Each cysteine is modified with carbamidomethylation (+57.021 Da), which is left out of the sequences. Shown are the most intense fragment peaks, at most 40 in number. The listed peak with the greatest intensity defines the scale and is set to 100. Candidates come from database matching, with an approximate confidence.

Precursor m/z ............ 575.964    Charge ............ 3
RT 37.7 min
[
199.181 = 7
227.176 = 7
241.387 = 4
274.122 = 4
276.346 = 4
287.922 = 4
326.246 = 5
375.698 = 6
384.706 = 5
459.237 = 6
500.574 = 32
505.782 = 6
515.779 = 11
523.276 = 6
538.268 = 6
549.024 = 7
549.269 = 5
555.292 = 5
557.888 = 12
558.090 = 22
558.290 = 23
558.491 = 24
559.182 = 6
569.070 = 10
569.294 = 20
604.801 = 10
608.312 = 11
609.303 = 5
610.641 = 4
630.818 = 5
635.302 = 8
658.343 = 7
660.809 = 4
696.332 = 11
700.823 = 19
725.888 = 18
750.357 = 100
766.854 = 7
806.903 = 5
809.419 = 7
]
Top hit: IIVMHEGHLSGEFTR (firm)
Formula: C76H120N22O22S
Backbone bonds with an ion: 7 of 14
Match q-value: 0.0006
Neutral mass: 1724.870 Da
Residues the ladder does not order: H5-H8, G11-R15
Interpreted peaks: y5 = 609.303, y6 = 696.332, y7 = 809.419, y11++ = 635.302, y12++ = 700.823, y13++ = 750.357, y13+++ = 500.574, y14++ = 806.903, y14+++ = 538.268, b2 = 227.176, b3 = 326.246, b8++ = 459.237, b9++ = 515.779, a2 = 199.181

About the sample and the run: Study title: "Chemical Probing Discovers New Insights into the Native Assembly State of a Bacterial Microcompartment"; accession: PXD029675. The sample was sourced from Salmonella enterica subsp. enterica serovar Typhimurium str. LT2. Sample details: strain: LT2; treatment: DSSO cross-linker. Enzyme used for proteolysis: trypsin. MS instrument: Orbitrap Fusion Lumos | fragmentation: CID.